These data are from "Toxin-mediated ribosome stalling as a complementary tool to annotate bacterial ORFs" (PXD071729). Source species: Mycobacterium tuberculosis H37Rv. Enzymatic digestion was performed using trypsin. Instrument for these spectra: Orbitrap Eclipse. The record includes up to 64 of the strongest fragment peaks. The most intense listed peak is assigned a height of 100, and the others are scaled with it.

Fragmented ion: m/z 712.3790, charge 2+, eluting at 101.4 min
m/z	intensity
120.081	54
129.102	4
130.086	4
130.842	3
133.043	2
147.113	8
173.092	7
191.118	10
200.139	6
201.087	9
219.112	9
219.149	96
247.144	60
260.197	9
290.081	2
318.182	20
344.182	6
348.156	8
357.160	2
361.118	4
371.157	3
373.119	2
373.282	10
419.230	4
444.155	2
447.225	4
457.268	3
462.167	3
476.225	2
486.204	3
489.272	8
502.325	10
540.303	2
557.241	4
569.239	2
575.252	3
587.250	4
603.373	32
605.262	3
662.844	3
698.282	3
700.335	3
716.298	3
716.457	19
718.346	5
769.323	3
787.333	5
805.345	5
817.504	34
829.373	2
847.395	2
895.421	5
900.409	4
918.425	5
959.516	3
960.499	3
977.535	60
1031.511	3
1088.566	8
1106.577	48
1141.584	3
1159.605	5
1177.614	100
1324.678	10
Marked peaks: 147.113 y1, 260.197 y2, 373.282 y3, 502.325 y4, 603.373 y5, 716.457 y6, 817.504 y7, 977.535 y8, 489.272 y8(2+), 1106.577 y9, 1177.614 y10, 1324.678 y11, 662.844 y11(2+), 247.144 b2, 318.182 b3, 447.225 b4, 129.102 y1-H2O, 130.086 y1-NH3, 959.516 y8-H2O, 1088.566 y9-H2O, 1159.605 y10-H2O, 219.149 a2, 419.230 a4, 173.092 internal AE-CO, 191.118 internal FA-CO, 201.087 internal AE, 219.112 internal FA, 290.081 internal EC(cam), 344.182 internal ITE, 348.156 internal FAE, 361.118 internal AEC(cam), 457.268 internal ITEL, 462.167 internal AEC(cam)T, 120.081 imm(F), 133.043 imm(C(cam))
Best hit: VFAEC(cam)TITELLK
Conf.: very high, 99%
Formula: C64H106N14O20S | Theoretical neutral mass: 1422.7429 Da | Precursor error: +0.4 ppm | Backbone bonds with an ion: 11 of 11 | Protein match: Probable succinate dehydrogenase [iron-sulfur subunit] (Succinic dehydrogenase) (Rv0248c, O53670) | Position in protein: 168-179